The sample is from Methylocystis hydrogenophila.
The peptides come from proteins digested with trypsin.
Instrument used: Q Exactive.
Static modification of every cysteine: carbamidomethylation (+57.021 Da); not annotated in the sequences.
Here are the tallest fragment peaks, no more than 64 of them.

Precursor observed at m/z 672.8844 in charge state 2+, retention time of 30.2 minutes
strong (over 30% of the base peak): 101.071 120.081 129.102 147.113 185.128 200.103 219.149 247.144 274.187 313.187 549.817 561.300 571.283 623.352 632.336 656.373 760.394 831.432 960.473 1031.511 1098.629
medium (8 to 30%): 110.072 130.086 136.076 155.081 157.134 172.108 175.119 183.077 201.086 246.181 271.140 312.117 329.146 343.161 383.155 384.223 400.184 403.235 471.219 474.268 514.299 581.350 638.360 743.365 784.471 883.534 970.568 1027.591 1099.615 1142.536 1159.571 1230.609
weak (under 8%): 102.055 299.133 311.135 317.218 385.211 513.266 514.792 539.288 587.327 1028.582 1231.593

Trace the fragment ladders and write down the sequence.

Precursor neutral mass is 1343.754 Da (m/z 672.8844, charge state 2+).

The y-ion series, read from the C-terminus, with a start of 19.018 (water plus a proton):
y1 147.113: +128.095 = K
y2 246.181: +99.068 = V
y3 317.218: +71.037 = A
y ion 656.373: +339.155 = unidentified residues
y ion 784.471: +128.098 = K
y ion 883.534: +99.063 = V
y ion 970.568: +87.034 = S
y ion 1027.591: +57.023 = G
y ion 1098.629: +71.038 = A
Gap between the last y ion and the whole peptide (MH+): 246.13 = possibly F + V

b series read N-terminus first; origin at a proton (1.007):
b2 247.144: +246.137 = possibly F + V
b ion 561.300: +314.156 = possibly K + W, or Q + W

From these steps alone: [246.137]AGSVK[339.155]AVK.

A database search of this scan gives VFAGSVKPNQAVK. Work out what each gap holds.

- VF: calculated 246.137, observed 246.137
- PNQ: calculated 339.154, observed 339.155
Calculated mass 1343.756 Da; observed 1343.754 Da.

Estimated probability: 99%
Identified fragments:
mz,ion
101.071,imm(Q)
129.102,y1-H2O
219.149,a2
247.144,b2
656.373,y6
549.817,y11^2
147.113,y1
561.300,b6
623.352,y12^2
1098.629,y11
120.081,imm(F)
130.086,y1-NH3
1027.591,y10
514.299,y10^2
384.223,y7-NH3^2
784.471,y7
246.181,y2
970.568,y9
883.534,y8
317.218,y3
Another precursor seems to contribute: IAQAEAQASAEVR (2+), giving y1 175.119, b2 185.128, y2 274.187, b3 313.187, y4 474.268, b5 513.266, y6 632.336, y7 760.394, y8 831.432, y9 960.473, y10 1031.511, y11 1159.571, y12 1230.609